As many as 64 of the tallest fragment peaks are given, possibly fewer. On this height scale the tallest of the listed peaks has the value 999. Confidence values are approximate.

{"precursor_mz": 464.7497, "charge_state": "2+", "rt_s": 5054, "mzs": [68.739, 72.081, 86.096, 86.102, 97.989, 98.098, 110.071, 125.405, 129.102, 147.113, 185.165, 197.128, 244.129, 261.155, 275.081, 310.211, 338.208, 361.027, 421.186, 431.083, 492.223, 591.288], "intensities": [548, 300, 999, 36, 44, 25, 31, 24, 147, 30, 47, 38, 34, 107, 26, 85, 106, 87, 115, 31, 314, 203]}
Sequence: (-17.03)-QLIVAC(+57.02)NK (99%)
PTMs: cyclisation to pyroglutamate on the N-terminus and carbamidomethylation on C6 | Protein's organism: Caenorhabditis elegans | Neutral mass: 927.485 Da | Residues whose order the peaks leave open: Q1-I3
Assignments:
* 72.08 = imm. V
* 86.10 = imm. L/I
* 129.10 = y1-H2O
* 147.11 = y1
* 197.13 = a2
* 244.13 = y2-NH3
* 261.16 = y2
* 275.08 = int(C(+57.02)N)
* 310.21 = a3
* 338.21 = b3
* 421.19 = y3
* 492.22 = y4
* 591.29 = y5

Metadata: The sample comes from Caenorhabditis elegans. Proteolysis was carried out with trypsin. Acquisition: HCD on Q Exactive HF.